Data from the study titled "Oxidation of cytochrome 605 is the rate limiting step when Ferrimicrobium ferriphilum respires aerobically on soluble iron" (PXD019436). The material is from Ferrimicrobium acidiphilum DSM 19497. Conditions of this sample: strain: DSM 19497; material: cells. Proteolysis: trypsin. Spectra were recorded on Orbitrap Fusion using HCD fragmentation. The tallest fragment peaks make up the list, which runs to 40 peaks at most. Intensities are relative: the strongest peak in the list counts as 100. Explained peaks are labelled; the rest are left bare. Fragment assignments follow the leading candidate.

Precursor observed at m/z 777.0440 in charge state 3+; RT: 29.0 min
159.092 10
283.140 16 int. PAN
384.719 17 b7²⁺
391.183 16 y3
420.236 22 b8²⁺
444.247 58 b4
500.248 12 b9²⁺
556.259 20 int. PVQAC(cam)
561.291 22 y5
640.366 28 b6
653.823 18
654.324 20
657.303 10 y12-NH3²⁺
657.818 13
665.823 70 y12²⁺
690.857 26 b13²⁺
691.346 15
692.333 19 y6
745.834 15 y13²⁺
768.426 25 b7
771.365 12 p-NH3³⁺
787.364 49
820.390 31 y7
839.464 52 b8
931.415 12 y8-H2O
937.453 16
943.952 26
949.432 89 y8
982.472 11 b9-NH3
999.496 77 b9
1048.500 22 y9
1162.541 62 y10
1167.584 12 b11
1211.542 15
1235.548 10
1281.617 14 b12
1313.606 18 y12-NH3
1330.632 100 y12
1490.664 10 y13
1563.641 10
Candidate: KSEVPVQAC(cam)PANVEQMGLDEK, 99%
Modified residues: carbamidomethylation on C9 | Molecular formula: C97H161N27O35S2 | Calculated monoisotopic mass: 2328.1090 Da | Precursor error: +0.5 ppm | Intensity explained: 82% | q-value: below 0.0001 | Source protein: DsrE/DsrF-like family protein (FEAC_21730, A0A0D8FUZ8) | Order not fixed by the main ion series: K1-V4, P5-V6, P10-A11, G17-L18, D19-K21